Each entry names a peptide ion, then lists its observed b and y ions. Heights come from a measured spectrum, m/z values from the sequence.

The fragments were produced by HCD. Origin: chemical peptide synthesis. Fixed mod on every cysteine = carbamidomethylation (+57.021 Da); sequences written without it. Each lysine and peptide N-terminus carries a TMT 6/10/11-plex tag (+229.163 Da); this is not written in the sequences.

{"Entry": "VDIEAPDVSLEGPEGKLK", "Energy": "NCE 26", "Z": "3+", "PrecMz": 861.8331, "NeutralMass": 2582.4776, "mz": [329.239, 376.276, 444.266, 452.323, 489.360, 557.350, 565.371, 593.882, 658.403, 686.392, 714.945, 757.429, 758.461, 807.995, 903.639, 914.035, 949.554, 969.509, 1014.075, 1048.070, 1068.578, 1070.617, 1104.612, 1128.130, 1129.734, 1155.609, 1186.756, 1315.799, 1397.736], "intensity": [1400, 1600, 3799, 3301, 900, 1000, 3401, 10000, 1200, 1801, 900, 3000, 1400, 4600, 500, 2200, 1500, 1700, 700, 600, 400, 2300, 600, 700, 500, 300, 900, 500, 700], "ann": ["b1+", "y1+", "b2+", "y4++", "y2+", "b3+", "y6++", "y7++", "y8++", "b4+", "y9++", "b5+", "y10++", "y11++", "y4+", "y13++", "y14++", "b7+", "y15++", "b16++", "b8+", "y16++", "b17++", "y17++", "y6+", "b9+", "y7+", "y8+", "b11+"]}

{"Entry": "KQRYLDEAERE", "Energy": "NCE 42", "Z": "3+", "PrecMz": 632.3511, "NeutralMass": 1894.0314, "mz": [148.060, 294.218, 304.162, 358.247, 433.204, 436.298, 504.241, 517.829, 574.371, 587.428, 590.783, 631.885, 633.284, 696.406, 715.487, 731.925, 748.311, 796.446, 1024.458], "intensity": [2400, 500, 5698, 900, 600, 1400, 8599, 400, 800, 700, 400, 10000, 7202, 3601, 300, 1400, 900, 4399, 1100], "ann": ["y1+", "b1++", "y2+", "b2++", "y3+", "b3++", "y4+", "b4++", "b5++", "b1+", "y9++", "b6++", "y5+", "b7++", "b2+", "b8++", "y6+", "b9++", "y8+"]}

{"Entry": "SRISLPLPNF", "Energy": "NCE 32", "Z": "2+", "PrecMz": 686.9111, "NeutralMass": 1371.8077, "mz": [166.086, 280.129, 377.182, 393.755, 442.282, 473.303, 490.266, 498.824, 547.350, 586.387, 587.319, 604.372, 673.419, 700.403, 786.503, 883.556, 996.640, 1207.736], "intensity": [300, 1100, 5698, 500, 1700, 200, 200, 4099, 1600, 200, 700, 3501, 300, 200, 2100, 500, 10000, 200], "ann": ["y1+", "y2+", "y3+", "b5++", "b6++", "b2+", "y4+", "b7++", "b8++", "b3+", "y5+", "b9++", "b4+", "y6+", "b5+", "b6+", "b7+", "b9+"]}

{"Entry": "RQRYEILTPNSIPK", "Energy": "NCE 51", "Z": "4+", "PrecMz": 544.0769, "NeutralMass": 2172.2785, "mz": [237.168, 321.517, 335.719, 359.212, 376.276, 386.271, 396.907, 417.251, 473.328, 481.772, 538.314, 594.856, 645.380, 693.906, 750.928], "intensity": [1500, 1100, 300, 200, 5000, 500, 100, 400, 10000, 4199, 1100, 1000, 400, 100, 400], "ann": ["y2++", "b5+++", "b3++", "b6+++", "y1+", "b1+", "b7+++", "b4++", "y2+", "b5++", "b6++", "b7++", "b8++", "b9++", "b10++"]}

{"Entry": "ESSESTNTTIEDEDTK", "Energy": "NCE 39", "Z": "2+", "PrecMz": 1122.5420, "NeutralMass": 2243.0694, "mz": [359.213, 376.276, 446.245, 477.323, 533.277, 592.350, 662.319, 721.393, 749.352, 836.420, 850.399, 964.442, 965.462, 1065.490, 1078.547, 1166.537, 1179.594, 1279.621, 1280.642, 1394.685, 1408.664, 1495.733, 1523.691, 1582.765, 1767.761], "intensity": [3799, 2900, 2000, 10000, 1801, 1899, 3401, 3401, 1600, 1600, 1200, 1801, 2600, 1000, 1000, 900, 900, 400, 900, 300, 500, 200, 600, 200, 200], "ann": ["b1+", "y1+", "b2+", "y2+", "b3+", "y3+", "b4+", "y4+", "b5+", "y5+", "b6+", "b7+", "y6+", "b8+", "y7+", "b9+", "y8+", "b10+", "y9+", "y10+", "b11+", "y11+", "b12+", "y12+", "b14+"]}

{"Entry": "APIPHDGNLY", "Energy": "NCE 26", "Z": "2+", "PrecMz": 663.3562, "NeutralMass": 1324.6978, "mz": [295.165, 301.207, 373.232, 398.260, 409.208, 430.745, 459.256, 511.344, 516.277, 572.819, 581.257, 608.397, 718.315, 745.456, 815.368, 860.483, 917.504, 1025.505, 1031.547], "intensity": [100, 1000, 600, 200, 100, 1899, 1100, 5698, 9902, 10000, 100, 200, 300, 1899, 3799, 500, 200, 900, 200], "ann": ["y2+", "b1+", "b5++", "b2+", "y3+", "b6++", "b7++", "b3+", "b8++", "b9++", "y5+", "b4+", "y6+", "b5+", "y7+", "b6+", "b7+", "y9+", "b8+"]}

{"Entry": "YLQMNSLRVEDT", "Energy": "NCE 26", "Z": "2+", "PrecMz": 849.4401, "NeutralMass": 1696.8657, "mz": [393.234, 506.318, 618.342, 619.305, 634.376, 667.876, 732.389, 765.417, 789.911, 819.421, 879.460, 933.464, 966.492, 1064.504, 1079.576, 1192.563, 1305.647], "intensity": [700, 700, 800, 100, 600, 200, 1899, 400, 10000, 300, 400, 200, 400, 500, 400, 600, 1000], "ann": ["b1+", "b2+", "b8++", "y5+", "b3+", "b9++", "y6+", "b4+", "b11++", "y7+", "b5+", "y8+", "b6+", "y9+", "b7+", "y10+", "y11+"]}